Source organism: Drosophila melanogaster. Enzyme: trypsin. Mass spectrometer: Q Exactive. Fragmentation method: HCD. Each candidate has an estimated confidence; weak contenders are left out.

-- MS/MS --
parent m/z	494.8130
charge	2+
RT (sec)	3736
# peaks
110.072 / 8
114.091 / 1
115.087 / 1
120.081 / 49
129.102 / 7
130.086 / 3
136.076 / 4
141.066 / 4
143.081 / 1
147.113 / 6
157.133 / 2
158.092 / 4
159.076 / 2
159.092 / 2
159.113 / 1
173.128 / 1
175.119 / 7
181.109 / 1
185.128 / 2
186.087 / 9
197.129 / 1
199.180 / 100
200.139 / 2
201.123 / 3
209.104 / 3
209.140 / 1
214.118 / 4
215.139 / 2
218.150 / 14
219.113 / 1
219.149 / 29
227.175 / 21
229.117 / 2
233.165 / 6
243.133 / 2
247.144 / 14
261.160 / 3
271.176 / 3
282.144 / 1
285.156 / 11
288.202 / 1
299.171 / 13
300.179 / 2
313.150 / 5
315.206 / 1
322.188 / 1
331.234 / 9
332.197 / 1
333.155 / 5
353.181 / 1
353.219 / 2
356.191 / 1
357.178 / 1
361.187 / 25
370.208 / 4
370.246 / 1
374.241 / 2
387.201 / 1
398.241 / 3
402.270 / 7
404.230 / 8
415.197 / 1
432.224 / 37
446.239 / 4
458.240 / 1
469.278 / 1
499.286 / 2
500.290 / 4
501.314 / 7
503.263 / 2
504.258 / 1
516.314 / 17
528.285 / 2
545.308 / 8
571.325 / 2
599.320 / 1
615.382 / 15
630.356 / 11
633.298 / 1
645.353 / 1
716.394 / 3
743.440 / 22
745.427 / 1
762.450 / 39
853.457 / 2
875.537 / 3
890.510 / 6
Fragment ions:
147.113: y_1
218.150: y_2
331.234: y_3
402.270: y_4
516.314: y_5
615.382: y_6
762.450: y_7
875.537: y_8
227.175: b_2
374.241: b_3
129.102: y_1-H2O
130.086: y_1-NH3
200.139: y_2-H2O
201.123: y_2-NH3
499.286: y_5-NH3
745.427: y_7-NH3
199.180: a_2
157.133: AI-CO internal
158.092: NA-CO internal
185.128: AI internal
186.087: NA internal
214.118: VN internal
219.149: FV-CO internal
233.165: IF-CO internal
247.144: FV internal
261.160: IF internal
285.156: VNA internal
299.171: NAI internal
361.187: FVN internal
370.208: NAIA internal
398.241: VNAI internal
432.224: FVNA internal
120.081: immonium F
Likeliest peptide: LIFVNAIAK
P(correct): 99%
Other possibilities: none found
Chemical formula: C48H81N11O11 | Monoisotopic mass: 987.6117 Da | Error: -0.3 ppm | Share of listed intensity explained: 74% | Protein: H/ACA ribonucleoprotein complex subunit 2 (NHP2, Q9V3U2)